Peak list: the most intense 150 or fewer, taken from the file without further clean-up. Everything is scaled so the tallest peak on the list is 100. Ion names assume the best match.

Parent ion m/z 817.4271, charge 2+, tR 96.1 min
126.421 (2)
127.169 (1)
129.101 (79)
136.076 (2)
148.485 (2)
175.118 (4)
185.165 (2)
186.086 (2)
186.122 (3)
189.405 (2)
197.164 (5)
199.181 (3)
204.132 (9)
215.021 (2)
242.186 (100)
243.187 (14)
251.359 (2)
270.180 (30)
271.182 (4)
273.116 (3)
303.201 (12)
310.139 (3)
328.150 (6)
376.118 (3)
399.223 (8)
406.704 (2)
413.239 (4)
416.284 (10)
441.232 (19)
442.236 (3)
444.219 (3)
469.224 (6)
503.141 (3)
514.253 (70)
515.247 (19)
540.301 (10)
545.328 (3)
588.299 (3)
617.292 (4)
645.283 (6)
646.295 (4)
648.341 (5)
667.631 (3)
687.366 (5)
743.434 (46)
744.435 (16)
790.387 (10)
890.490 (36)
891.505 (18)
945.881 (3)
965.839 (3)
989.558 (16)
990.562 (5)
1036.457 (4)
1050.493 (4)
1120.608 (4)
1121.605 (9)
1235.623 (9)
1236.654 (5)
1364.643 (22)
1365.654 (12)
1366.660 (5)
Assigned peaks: y(2) +GK = 204.132, y(3) +V = 303.201, y(4) +I = 416.284, y(5) +E = 545.328, y(7) +PT = 743.434, y(8) +F = 890.490, y(9) +V = 989.558, y(10) +M = 1120.608, y(11) +D = 1235.623, b(2) +[Carbamidomethyl]-VL = 270.180, b(3) +E = 399.223, b(4) +D = 514.253, b(5) +M = 645.283, y(2)-H2O = 186.122, a(1) = 129.101, a(2) = 242.186, a(5) = 617.292, internal PTE-H2O = 310.139, internal PTE = 328.150, internal EDM = 376.118, internal PTEI = 441.232, internal PTEIV = 540.301, a(2) iso1 = 243.187, b(2) iso1 = 271.182, internal PTEI iso1 = 442.236, y(7) iso1 = 744.435, y(9) iso1 = 990.562
Proposed sequence: [Carbamidomethyl]-VLEDMVFPTEIVGK
Assignment confidence: likely

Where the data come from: Species sampled: Saccharomyces cerevisiae. The sample: strain: S288c (ATCC 204508); material: tryptic digest of whole cells with spiked-in protein digests; spike-in mixture: sample 1. Proteins were subjected to digestion with trypsin. Spectra were acquired by HCD fragmentation; the instrument was Q Exactive.